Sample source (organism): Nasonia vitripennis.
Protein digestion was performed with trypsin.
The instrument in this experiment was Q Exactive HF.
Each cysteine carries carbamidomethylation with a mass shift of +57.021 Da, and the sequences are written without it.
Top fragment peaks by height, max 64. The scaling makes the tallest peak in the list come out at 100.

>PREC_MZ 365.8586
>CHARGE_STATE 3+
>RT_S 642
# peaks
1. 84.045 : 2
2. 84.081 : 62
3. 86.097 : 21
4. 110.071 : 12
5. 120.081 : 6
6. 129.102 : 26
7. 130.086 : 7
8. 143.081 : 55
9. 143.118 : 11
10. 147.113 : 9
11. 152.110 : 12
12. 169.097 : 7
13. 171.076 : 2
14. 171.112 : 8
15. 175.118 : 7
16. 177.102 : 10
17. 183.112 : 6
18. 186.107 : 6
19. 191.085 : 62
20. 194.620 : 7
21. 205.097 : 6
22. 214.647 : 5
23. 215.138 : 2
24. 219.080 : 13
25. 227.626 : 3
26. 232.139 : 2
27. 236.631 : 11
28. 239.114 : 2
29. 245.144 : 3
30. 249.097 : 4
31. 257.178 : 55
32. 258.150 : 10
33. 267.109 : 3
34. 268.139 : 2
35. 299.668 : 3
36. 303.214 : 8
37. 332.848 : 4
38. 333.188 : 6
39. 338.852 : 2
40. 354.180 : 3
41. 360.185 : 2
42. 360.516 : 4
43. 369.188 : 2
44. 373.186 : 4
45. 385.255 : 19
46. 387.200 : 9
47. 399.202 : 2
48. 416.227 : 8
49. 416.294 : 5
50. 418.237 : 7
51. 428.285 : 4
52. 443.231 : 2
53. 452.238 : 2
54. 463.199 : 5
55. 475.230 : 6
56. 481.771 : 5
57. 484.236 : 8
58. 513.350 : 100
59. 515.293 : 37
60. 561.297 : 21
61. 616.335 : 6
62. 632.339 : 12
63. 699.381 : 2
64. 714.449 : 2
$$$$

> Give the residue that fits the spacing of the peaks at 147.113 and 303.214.
A difference of 156.101 is observed; it matches arginine (R), residue mass 156.101.

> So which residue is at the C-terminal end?
Lysine (K).

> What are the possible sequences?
{"KGFM(+15.99)TPDRK": 0.99}

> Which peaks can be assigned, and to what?
84.081 imm K-NH3, 120.081 imm F, 129.102 y1-H2O, 130.086 y1-NH3, 147.113 y1, 152.110 y2++, 169.097 b2-NH3, 258.150 y4++, 299.668 y5-H2O++, 303.214 y2, 333.188 b3, 360.185 precursor-NH3+++, 373.186 y6-H2O++, 416.227 b4-CH4SO, 418.237 y3, 452.238 y8-CH4SO++, 463.199 b4-NH3, 475.230 b8++, 484.236 y8++, 515.293 y4, 616.335 y5, 699.381 y6-CH4SO